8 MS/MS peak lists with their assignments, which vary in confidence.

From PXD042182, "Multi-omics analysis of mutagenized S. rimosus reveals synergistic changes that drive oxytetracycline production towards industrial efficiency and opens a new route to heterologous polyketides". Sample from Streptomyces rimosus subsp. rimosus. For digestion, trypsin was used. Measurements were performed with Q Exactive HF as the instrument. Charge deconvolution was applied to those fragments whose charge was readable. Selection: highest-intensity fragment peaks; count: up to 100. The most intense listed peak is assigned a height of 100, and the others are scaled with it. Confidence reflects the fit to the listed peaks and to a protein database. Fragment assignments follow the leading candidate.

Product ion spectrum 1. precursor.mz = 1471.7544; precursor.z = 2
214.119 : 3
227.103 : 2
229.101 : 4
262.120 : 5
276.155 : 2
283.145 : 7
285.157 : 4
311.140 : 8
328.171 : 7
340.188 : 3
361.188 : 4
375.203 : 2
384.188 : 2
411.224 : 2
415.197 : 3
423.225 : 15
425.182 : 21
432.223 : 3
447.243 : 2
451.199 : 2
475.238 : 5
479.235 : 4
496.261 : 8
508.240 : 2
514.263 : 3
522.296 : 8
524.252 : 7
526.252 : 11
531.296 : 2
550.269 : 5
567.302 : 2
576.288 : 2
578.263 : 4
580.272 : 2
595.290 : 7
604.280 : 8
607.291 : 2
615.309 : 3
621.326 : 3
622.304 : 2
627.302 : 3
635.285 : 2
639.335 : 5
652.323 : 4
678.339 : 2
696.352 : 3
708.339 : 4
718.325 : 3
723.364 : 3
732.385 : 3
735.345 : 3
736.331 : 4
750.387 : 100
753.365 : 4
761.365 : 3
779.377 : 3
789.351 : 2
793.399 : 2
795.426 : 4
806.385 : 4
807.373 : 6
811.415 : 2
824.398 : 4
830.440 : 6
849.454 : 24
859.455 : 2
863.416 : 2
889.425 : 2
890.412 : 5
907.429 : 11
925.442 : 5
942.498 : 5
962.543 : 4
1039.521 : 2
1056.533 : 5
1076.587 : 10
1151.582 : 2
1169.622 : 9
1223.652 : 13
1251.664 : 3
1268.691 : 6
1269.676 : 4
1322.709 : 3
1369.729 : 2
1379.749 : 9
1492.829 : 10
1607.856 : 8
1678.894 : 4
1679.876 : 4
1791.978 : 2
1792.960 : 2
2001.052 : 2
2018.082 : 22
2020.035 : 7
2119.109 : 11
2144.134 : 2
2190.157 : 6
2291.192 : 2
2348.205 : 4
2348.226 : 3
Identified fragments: y2 +EK at 276.155; y3 +F at 423.225; y4 +V at 522.296; y6 +PM at 750.387; y7 +V at 849.454; y8 +I at 962.543; y9 +N at 1076.587; y10 +F at 1223.652; y11 +V at 1322.709; y12 +G at 1379.749; y13 +I at 1492.829; y14 +D at 1607.856; y15 +A at 1678.894; y16 +L at 1791.978; y18 +PE at 2018.082; y19 +T at 2119.109; y20 +A at 2190.157; y21 +T at 2291.192; y22 +G at 2348.226; b2 +YF at 311.140; b3 +N at 425.182; b4 +V at 524.252; b5 +A at 595.290; b7 +GT at 753.365; b8 +A at 824.398; b9 +T at 925.442; y6-H2O at 732.385; y14-H2O^2+ at 795.426; y18-NH3 at 2001.052; b5-NH3 at 578.263; b6-NH3 at 635.285; b7-H2O at 735.345; b7-NH3 at 736.331; b8-H2O at 806.385; b8-NH3 at 807.373; b9-H2O at 907.429; a2 at 283.145; a4 at 496.261; internal-NV at 214.119; internal-PE at 227.103; internal-PM at 229.101; internal-FN at 262.120; internal-NVA at 285.157; internal-VPM at 328.171; internal-PEL at 340.188; internal-FNV at 361.188; internal-FNI at 375.203; internal-PELA at 411.224; internal-FNVA at 432.223; internal-PMVF at 475.238; internal-PELAD at 526.252; internal-PMVFE at 604.280; internal-PELADI at 639.335
Candidates, best first:
1) YFNVAGTATPELADIGVFNIVPMVFEK - 0.99
Source protein: UDP-glucose 4-epimerase (galE3, A0ABY3Z6Q0)
Species: Streptomyces rimosus
Measured neutral mass: 2941.494 Da

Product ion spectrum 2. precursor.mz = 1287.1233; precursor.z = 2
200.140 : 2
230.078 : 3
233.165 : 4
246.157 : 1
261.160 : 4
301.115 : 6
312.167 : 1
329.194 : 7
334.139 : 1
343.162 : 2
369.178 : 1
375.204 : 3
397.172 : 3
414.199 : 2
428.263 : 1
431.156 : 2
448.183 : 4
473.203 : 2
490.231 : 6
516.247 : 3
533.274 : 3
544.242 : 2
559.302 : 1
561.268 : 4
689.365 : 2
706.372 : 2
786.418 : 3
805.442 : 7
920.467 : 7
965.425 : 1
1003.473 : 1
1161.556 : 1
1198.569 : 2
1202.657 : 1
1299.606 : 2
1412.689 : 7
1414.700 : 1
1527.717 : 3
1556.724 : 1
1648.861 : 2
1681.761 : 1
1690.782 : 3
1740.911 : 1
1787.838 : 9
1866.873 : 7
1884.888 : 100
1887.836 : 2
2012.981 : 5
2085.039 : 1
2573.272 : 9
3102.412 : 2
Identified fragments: y3 +PGR at 329.194; y4 +V at 428.263; y5 +M at 559.302; y6 +F at 706.372; y7 +V at 805.442; y8 +D at 920.467; y10 +YD at 1198.569; y11 +T at 1299.606; y12 +L at 1412.689; y13 +D at 1527.717; y14 +Y at 1690.782; y15 +P at 1787.838; y16 +P at 1884.888; y17 +K at 2012.981; b2 +FL at 261.160; b3 +N at 375.204; b4 +D at 490.231; b5 +A at 561.268; b6 +K at 689.365; b7 +P at 786.418; b10 +PYD at 1161.556; y3-NH3 at 312.167; y16-H2O at 1866.873; b4-NH3 at 473.203; b5-NH3 at 544.242; a2 at 233.165; a5 at 533.274; internal-AK at 200.140; internal-ND at 230.078; internal-NDA at 301.115; internal-LND at 343.162; internal-LNDA at 414.199
Candidates, best first:
1) FLNDAKPPYDLTYDDVFMVPGR - 0.99
Source protein: GMP reductase (guaB3, A0ABY3ZAC7)
Species: Streptomyces rimosus
Measured neutral mass: 2572.232 Da

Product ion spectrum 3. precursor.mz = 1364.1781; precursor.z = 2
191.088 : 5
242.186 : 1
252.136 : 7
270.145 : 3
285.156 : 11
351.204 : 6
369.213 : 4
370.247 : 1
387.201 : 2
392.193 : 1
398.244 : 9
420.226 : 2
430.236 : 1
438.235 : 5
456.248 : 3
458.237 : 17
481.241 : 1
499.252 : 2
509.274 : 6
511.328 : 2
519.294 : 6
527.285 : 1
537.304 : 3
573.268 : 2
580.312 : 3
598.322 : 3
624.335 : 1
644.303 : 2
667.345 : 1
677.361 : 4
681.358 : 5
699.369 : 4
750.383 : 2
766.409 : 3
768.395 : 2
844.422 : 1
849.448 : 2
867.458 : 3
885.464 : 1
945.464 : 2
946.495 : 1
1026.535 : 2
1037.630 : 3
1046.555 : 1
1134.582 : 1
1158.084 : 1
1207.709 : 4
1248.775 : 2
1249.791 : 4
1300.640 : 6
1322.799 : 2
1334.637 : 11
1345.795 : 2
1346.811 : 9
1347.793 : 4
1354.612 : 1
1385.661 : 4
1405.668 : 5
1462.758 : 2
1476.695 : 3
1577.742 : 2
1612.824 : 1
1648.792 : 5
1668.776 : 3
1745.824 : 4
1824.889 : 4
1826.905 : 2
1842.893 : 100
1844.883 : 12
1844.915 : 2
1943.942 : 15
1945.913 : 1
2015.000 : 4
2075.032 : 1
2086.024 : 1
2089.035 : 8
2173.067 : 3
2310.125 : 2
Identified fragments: y3 +PDR at 387.201; y4 +A at 458.237; y5 +D at 573.268; y6 +A at 644.303; y8 +SI at 844.422; y9 +T at 945.464; y12 +PYE at 1334.637; y13 +A at 1405.668; y14 +A at 1476.695; y15 +T at 1577.742; y16 +A at 1648.792; y17 +P at 1745.824; y18 +P at 1842.893; y19 +T at 1943.942; y20 +A at 2015.000; y21 +A at 2086.024; y22 +S at 2173.067; b5 at 456.248; b10 at 885.464; y18-H2O at 1824.889; b5-H2O at 438.235; b6-H2O at 537.304; b7-H2O at 624.335; b9-H2O at 766.409; b10-H2O at 867.458; internal-PAT-H2O at 252.136; internal-PAT at 270.145; internal-VPAT at 369.213; internal-PPATAA at 509.274; internal-PATVSA at 527.285
Candidates, best first:
1) SVPATVSAATPPATAAPYETSIADAPDR - 0.99
Source protein: GNAT family N-acetyltransferase (SRIMR7_29925, A0ABY3Z895)
Species: Streptomyces rimosus
Measured neutral mass: 2726.342 Da

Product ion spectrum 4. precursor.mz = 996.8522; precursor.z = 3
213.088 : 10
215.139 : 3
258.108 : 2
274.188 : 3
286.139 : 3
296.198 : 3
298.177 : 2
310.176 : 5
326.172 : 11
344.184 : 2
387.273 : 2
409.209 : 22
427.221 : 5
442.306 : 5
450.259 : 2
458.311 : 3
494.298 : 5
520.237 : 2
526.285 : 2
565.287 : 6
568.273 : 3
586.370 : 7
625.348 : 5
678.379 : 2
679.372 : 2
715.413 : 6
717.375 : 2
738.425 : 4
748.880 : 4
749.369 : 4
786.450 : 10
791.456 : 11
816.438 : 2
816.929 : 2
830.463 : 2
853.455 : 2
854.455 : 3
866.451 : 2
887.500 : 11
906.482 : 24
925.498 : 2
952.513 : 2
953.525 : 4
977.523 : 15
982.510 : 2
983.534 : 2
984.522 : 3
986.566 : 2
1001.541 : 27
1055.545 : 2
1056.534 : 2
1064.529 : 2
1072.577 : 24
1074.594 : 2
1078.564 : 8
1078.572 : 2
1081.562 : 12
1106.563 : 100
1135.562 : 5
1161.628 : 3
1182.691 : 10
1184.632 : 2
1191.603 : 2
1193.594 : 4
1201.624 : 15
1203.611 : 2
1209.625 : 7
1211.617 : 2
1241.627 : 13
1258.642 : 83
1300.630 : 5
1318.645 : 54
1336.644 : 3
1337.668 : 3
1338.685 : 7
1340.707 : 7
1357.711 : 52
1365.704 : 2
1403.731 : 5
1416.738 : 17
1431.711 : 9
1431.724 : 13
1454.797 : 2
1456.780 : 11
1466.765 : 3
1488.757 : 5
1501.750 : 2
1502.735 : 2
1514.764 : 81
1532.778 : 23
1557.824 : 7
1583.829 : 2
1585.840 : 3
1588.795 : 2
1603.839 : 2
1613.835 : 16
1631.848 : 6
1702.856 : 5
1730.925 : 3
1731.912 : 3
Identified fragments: y2 +VR at 274.188; y3 +L at 387.273; y4 +A at 458.311; y5 +Q at 586.370; y6 +E at 715.413; y7 +A at 786.450; y8 +T at 887.500; y9 +N at 1001.541; y10 +A at 1072.577; y11 +E at 1201.624; y12 +G at 1258.642; y13 +V at 1357.711; y14 +V at 1456.780; y15 +T at 1557.824; y25^2+ at 1338.685; y27^2+ +GV at 1416.738; b4 at 450.259; b5 +D at 565.287; b7 +LL at 791.456; b8 +D at 906.482; b9 +A at 977.523; b10 +E at 1106.563; b11 +P at 1203.611; b12 +D at 1318.645; b13 +L at 1431.724; b14 +T at 1532.778; b15 +V at 1631.848; b16 +V at 1730.925; y9-H2O at 983.534; y9-NH3 at 984.522; y10-NH3 at 1055.545; y12-NH3 at 1241.627; b12-H2O at 1300.630; b14-H2O at 1514.764; b15-H2O at 1613.835; b23-NH3^2+ at 1193.594; a10 at 1078.572; a13 at 1403.731; internal-PD at 213.088; internal-LT at 215.139; internal-EQ at 258.108; internal-VGE at 286.139; internal-PDL at 326.172; internal-PDLT at 427.221
Candidates, best first:
1) RGVHDLLDAEPDLTVVGEANTAEQALVR - 0.99
Source protein: Transcriptional regulatory protein DevR (DosR) (devR6, A0ABY3ZCD7)
Species: Streptomyces rimosus
Measured neutral mass: 2987.535 Da

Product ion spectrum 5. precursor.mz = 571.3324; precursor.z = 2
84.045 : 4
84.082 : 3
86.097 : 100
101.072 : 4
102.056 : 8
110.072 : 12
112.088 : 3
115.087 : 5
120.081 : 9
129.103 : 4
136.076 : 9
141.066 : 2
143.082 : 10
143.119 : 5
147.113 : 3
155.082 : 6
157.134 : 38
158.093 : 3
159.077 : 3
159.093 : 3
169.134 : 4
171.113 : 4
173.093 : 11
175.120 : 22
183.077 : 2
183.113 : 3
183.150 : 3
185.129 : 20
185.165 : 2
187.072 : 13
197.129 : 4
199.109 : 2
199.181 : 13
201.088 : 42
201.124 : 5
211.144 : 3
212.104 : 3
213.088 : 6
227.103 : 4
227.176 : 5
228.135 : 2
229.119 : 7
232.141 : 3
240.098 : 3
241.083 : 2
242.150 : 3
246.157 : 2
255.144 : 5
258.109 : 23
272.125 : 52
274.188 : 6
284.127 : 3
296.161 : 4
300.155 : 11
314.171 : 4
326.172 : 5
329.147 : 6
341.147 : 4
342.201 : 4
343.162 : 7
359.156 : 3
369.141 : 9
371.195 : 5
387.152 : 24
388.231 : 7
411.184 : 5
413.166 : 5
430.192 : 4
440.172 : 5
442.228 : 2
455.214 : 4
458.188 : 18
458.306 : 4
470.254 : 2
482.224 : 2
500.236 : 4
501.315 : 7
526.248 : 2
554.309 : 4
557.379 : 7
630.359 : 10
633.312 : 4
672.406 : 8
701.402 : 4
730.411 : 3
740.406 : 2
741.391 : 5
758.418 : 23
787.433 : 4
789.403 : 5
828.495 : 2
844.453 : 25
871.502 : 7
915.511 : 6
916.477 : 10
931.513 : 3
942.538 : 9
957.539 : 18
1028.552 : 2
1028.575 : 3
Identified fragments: y1 +R at 175.120; y2 +G at 232.141; y4 +LI at 458.306; y5 +V at 557.379; y6 +D at 672.406; y7 +D at 787.433; y8 +G at 844.453; y9 +L at 957.539; b2 +AI at 185.129; y1-NH3 at 158.093; a2 at 157.134; internal-GDDV at 387.152; imm(L/I) at 86.097; imm(R-NH3) at 112.088
Candidates, best first:
1) AILGDDVLIGR - 0.99
Source protein: Thiamine-phosphate synthase (thiE, A0ABY3Z992)
Species: Streptomyces rimosus
Measured neutral mass: 1140.650 Da

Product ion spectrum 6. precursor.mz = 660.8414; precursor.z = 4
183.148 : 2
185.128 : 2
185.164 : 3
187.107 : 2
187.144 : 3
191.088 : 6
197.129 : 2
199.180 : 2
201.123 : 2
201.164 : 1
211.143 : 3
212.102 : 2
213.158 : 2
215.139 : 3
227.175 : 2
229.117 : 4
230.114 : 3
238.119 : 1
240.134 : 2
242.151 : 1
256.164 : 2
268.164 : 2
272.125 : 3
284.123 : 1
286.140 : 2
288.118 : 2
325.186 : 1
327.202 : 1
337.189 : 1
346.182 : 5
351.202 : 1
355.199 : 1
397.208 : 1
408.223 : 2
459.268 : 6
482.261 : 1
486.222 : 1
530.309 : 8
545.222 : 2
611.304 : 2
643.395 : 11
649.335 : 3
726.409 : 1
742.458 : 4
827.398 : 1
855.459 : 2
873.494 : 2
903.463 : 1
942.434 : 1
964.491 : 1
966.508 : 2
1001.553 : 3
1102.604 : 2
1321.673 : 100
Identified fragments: y18^2+ at 964.491; b2 +EV at 229.117; b3 +G at 286.140; b18^2+ at 903.463; a2 at 201.123
Candidates, best first:
1) EVGERAAESGHGLREAVGLFLGETR - 0.60
Measured neutral mass: 2639.336 Da

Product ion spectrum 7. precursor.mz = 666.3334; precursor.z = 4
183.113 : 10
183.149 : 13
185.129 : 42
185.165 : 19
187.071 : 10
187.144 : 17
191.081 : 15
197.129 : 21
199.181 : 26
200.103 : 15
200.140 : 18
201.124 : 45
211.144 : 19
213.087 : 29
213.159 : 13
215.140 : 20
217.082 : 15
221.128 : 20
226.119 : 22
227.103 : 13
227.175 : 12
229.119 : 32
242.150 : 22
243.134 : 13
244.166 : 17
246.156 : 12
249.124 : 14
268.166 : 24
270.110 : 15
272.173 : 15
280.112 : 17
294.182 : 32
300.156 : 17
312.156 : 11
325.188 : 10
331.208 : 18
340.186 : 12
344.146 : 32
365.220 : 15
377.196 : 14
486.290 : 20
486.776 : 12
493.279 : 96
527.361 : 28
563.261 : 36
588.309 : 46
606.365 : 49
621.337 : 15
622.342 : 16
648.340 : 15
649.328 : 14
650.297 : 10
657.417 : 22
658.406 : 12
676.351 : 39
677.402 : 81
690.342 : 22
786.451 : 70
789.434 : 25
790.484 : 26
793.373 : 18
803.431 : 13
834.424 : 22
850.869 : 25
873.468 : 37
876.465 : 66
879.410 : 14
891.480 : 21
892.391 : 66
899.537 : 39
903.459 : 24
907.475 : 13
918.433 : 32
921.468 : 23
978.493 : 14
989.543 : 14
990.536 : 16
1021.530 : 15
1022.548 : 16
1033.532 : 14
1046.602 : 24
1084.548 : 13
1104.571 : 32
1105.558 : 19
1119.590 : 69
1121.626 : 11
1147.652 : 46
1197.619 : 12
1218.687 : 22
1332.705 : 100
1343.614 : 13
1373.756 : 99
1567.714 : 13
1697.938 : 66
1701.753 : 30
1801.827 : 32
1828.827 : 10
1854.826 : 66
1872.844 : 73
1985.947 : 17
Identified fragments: y2 +FK at 294.182; y3 +A at 365.220; y3^2+ at 183.113; y5 +GA at 493.279; y6 +L at 606.365; y7 +A at 677.402; y8 +L at 790.484; b2 +TD at 217.082; b12 at 1343.614; b14^2+ +IE at 793.373; b15^2+ +D at 850.869; b16 +T at 1801.827; b17 +A at 1872.844; b18 +L at 1985.947; b14-H2O at 1567.714; b16-H2O^2+ at 892.391; b17-H2O at 1854.826; internal-GAA at 200.103; internal-ALG at 242.150
Candidates, best first:
1) TDGDLHIDTHHTIEDTALALGAAFK - 0.90
Source protein: Imidazoleglycerol-phosphate dehydratase (hisB, A0ABY3Z8B1)
Species: Streptomyces rimosus
Measured neutral mass: 2661.304 Da

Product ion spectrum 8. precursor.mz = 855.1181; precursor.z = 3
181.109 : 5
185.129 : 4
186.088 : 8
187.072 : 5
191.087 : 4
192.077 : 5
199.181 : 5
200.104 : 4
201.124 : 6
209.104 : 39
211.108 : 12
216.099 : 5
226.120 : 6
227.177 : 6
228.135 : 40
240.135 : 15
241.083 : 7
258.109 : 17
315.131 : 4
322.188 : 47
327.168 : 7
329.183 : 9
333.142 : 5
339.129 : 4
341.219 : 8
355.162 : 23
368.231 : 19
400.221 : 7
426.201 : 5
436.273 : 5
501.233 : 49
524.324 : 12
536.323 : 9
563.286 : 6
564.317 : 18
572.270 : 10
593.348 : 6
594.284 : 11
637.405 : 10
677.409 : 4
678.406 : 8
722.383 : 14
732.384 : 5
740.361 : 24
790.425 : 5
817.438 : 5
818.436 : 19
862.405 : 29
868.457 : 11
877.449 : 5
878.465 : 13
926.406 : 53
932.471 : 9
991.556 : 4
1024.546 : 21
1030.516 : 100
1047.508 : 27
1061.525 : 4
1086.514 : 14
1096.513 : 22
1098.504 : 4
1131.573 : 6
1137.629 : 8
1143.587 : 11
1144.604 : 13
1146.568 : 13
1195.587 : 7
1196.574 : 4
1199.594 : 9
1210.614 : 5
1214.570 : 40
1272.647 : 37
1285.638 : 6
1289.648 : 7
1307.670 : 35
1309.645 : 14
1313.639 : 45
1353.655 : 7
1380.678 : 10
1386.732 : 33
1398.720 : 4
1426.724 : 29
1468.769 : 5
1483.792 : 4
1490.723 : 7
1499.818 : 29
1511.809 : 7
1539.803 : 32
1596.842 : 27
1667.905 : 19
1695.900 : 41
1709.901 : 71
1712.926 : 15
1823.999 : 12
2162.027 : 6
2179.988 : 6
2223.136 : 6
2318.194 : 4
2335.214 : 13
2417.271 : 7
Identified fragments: y3 +GEQ at 333.142; y5 +PA at 501.233; y6 +A at 572.270; y8 +PA at 740.361; y9 +K at 868.457; y11 +GV at 1024.546; y12 +L at 1137.629; y22 at 2223.136; b2 +VQ at 228.135; b3 +L at 341.219; b11 at 1214.570; b12 +V at 1313.639; b13 +L at 1426.724; b14 +L at 1539.803; b15 +G at 1596.842; b16 +V at 1695.900; b17 +K at 1823.999; b24 at 2417.271; y2-H2O at 258.109; y3-H2O at 315.131; y23-H2O at 2318.194; b2-NH3 at 211.108; a12 at 1285.638; a13 at 1398.720; a14 at 1511.809; a16 at 1667.905; internal-PAG at 226.120; internal-PAA at 240.135; internal-PAGE at 355.162; internal-KPAA at 368.231
Candidates, best first:
1) VQLTEEDGRDAVLLGVKPAAPAGEQ - 0.99
Source protein: Bifunctional protein PyrR (pyrR, A0ABY3ZAZ3)
Species: Streptomyces rimosus
Measured neutral mass: 2562.332 Da